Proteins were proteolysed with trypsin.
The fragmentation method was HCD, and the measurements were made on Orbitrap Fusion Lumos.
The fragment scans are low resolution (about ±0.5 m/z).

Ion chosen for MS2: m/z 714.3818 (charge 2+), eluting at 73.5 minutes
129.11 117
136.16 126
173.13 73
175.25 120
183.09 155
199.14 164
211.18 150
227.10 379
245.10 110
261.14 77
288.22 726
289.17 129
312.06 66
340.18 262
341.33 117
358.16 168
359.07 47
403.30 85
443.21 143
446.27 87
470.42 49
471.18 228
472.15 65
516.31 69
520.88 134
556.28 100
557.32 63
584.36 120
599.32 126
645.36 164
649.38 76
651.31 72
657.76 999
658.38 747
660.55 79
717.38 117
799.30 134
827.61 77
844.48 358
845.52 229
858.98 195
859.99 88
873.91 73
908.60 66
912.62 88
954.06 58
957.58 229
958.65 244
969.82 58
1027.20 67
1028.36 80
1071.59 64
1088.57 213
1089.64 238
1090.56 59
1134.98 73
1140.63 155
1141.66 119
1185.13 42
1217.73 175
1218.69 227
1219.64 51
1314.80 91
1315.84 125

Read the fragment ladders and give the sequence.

The precursor is at m/z 714.3818, its charge is 2+, and its neutral mass is 1426.749 Da.

y series, C-terminal end first, starting from the mass of water plus a proton (19.018):
y1 175.25: +156.23 = R
y2 288.22: +112.97 = L/I
y3 403.30: +115.08 = D
y4 516.31: +113.01 = L/I
y5 645.36: +129.05 = E
y7 844.48: +199.12 = a gap, perhaps A + K/Q
y8 957.58: +113.10 = L/I
y9 1088.57: +130.99 = M
y10 1217.73: +129.16 = E
y11 1314.80: +97.07 = P
Remainder from the last y ion to MH+: 112.96 = L/I

b ions, from the N-terminus, starting at a proton (1.007):
b2 211.18: +210.17 = a gap, perhaps L/I + P
b3 340.18: +129.00 = E
b4 471.18: +131.00 = M
b5 584.36: +113.18 = L/I
b ion 912.62: +328.26 = a gap that this step does not resolve
b ion 1140.63: +228.01 = a gap, perhaps D + L/I, or E + V, or M + P, or N + N
End of the b ladder to MH+ - H2O: 269.12 = a gap, perhaps L/I + R

What the steps support is LPEML<199.12>ELDLR; they leave the rest open. Any L could be I.

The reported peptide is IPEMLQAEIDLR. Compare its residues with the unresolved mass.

- QA: calculated 199.096, observed 199.12
Total: 1426.749 Da calculated, 1426.749 Da from the precursor.

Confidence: 99%
Fragment annotation: y1 at 175.25; y2 at 288.22; y3 at 403.30; y4 at 516.31; y5 at 645.36; y7 at 844.48; y8 at 957.58; y9 at 1088.57; y10 at 1217.73; y11 at 1314.80; y11++ at 657.76; b2 at 211.18; b3 at 340.18; b4 at 471.18; b5 at 584.36; b8 at 912.62; b10 at 1140.63; y8-H2O++ at 470.42; y9-NH3 at 1071.59; a2 at 183.09; a4 at 443.21; a5 at 556.28; b4 iso1 at 472.15; y7 iso1 at 845.52; b10 iso1 at 1141.66